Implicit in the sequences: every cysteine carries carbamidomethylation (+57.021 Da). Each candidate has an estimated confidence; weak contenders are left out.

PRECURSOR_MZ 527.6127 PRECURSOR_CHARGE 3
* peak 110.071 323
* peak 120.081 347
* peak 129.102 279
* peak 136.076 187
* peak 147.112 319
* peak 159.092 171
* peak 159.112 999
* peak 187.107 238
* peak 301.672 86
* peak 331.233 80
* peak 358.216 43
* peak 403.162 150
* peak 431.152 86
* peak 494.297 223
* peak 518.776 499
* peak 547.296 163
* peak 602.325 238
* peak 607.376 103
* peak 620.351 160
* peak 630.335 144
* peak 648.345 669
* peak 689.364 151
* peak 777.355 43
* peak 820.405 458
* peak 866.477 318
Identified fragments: 129.102 y1-H2O | 136.076 immonium Y | 147.112 y1 | 159.092 immonium W | 301.672 y5++ | 547.296 b4 | 602.325 y5 | 620.351 a5 | 630.335 b5-H2O | 648.345 b5 | 689.364 y6 | 820.405 y7
Putative peptide: RYLNTIMSPWATK
ID confidence: 99%
Close rivals: none
Modified residues: none | Cleavages seen: 6 of 12 | Stretches of unproven order: R1-N4, P9-T12

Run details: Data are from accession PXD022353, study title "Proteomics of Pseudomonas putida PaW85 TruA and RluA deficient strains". Sample from Pseudomonas putida KT2440. Sample details: strain: PaW85 (KT2440 isogenic); material: whole cells; genotype: rluA deletion; medium: M9 glucose + casamino acids; time: mid-log phase. Peptides were produced with trypsin as the protease. Analysis was carried out on LTQ Orbitrap XL.